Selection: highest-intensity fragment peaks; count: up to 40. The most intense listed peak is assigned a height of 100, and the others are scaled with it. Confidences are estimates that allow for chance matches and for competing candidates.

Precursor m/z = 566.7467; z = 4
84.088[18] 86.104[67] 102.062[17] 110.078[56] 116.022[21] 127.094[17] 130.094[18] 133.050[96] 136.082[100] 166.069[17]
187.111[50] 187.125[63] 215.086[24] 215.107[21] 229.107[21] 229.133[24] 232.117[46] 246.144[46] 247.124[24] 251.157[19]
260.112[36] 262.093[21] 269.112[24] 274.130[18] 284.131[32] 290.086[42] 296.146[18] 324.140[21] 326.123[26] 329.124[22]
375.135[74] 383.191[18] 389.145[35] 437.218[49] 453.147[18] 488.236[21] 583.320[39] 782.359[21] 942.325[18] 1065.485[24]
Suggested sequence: DVC(+57.02)VC(+57.02)EYC(+57.02)IDVMHGELHK
Certainty: low
Lower-ranked matches: DVC(+57.02)VC(+57.02)EFC(+57.02)IDVM(+15.99)HGELHK (very low)
More than one sequence is compatible with the scan.
Measured neutral mass: 2262.958 Da
Assignments (best match):
a2 187.111
b2 215.107
b3 375.135
y5 583.320
y9 1065.485

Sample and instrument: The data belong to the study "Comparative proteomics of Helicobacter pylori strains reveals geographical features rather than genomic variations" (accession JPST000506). Sample conditions: organism: Helicobacter pylori. The peptides come from proteins digested with trypsin.